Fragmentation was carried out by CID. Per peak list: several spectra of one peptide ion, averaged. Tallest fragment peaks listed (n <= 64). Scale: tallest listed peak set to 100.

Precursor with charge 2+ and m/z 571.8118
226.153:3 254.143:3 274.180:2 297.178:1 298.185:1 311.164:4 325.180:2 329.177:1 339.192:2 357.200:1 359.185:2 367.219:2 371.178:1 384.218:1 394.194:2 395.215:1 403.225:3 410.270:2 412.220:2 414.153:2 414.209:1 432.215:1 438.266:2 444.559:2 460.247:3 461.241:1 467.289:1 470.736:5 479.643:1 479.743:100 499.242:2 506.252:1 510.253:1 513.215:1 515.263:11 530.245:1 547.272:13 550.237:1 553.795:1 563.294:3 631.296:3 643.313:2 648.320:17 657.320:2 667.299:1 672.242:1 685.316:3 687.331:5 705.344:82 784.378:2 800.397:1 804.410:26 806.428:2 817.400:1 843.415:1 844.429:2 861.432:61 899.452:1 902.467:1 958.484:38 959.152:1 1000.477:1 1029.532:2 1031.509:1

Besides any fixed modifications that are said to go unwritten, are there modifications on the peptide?
No, none.

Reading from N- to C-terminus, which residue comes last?
The residue is arginine (R).

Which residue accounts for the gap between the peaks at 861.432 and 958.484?
The two peaks differ by 97.052; this matches proline (P), residue mass 97.053.

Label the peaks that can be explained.
  274.18 y2+ +VR
  403.23 y3+ +E
  460.25 y4+ +G
  547.27 y5+ +S
  648.32 y6+ +T
  705.34 y7+ +G
  804.41 y8+ +V
  861.43 y9+ +G
  958.48 y10+ +P
  479.74 y10++
  1029.53 y11+ +A
  515.26 y11++
  339.19 b4+
  438.27 b5+ +V
  530.25 y5-NH3+
  631.30 y6-NH3+
  687.33 y7-H2O+
  394.19 y8-NH3++
  843.42 y9-H2O+
  470.74 y10-H2O++
  506.25 y11-H2O++
  410.27 a5+
  563.29 precursor-NH3++
  254.14 internal PGV
  311.16 internal PGVG
  325.18 internal APGV
  412.22 internal PGVGT
  499.24 internal PGVGTS

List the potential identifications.
LAPGVGTSGEVR
P(correct): 99%

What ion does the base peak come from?
It is y10++ at m/z 479.743: the last 10 residues (PGVGTSGEVR), charge 2+.

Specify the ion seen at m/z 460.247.
At m/z 460.247: y4+, corresponding to the last 4 residues (GEVR), charge 1+.